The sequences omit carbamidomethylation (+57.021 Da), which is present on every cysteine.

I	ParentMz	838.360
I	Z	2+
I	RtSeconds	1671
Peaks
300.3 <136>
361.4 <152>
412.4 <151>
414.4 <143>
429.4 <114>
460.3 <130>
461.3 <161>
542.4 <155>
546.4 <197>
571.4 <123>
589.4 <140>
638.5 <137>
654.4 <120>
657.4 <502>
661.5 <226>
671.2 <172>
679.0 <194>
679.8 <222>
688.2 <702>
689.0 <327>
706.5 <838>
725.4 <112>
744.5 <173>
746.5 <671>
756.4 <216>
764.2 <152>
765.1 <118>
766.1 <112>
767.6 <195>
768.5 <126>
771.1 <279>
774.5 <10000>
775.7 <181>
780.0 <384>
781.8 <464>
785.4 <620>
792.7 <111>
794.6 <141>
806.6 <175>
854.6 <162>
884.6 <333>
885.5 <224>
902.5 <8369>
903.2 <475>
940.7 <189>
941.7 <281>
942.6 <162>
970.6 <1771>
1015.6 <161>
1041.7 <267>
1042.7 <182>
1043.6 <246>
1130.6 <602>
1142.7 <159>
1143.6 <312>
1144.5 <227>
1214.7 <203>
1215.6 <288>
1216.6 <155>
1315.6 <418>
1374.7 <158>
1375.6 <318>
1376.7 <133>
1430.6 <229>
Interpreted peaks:
* 706.5 = y6
* 902.5 = y8 +PV
* 661.5 = b5
* 774.5 = b6 +I
* 970.6 = b8 +PV
* 1130.6 = b9 +C
* 1315.6 = b11 +GQ
* 780.0 = b13(2+) +DQ
* 884.6 = y8-H2O
* 756.4 = b6-H2O
* 746.5 = a6
* 775.7 = b6 isotope
Peptide matches:
- RQECSIPVCGQDQV 99%
PTMs: only the fixed ones; Theoretical neutral mass: 1674.7454 Da; Explained intensity: 68%; Bond coverage: 6 of 13; Taxon: Homo sapiens; Observed mass: 1674.705 Da; Order taken from the database: R1-S5, P7-V8, G10-Q11, D12-Q13

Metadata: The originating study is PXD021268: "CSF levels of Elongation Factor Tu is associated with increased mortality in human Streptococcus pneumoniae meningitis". The sample was obtained from Homo sapiens. Conditions of this sample: material: cerebrospinal fluid; clinical group: pneumococcal meningitis; time: hospital admission, before antibiotics. The digestion used trypsin. Data were collected with CID fragmentation on LTQ Orbitrap. Fragment tolerance: 0.5 m/z.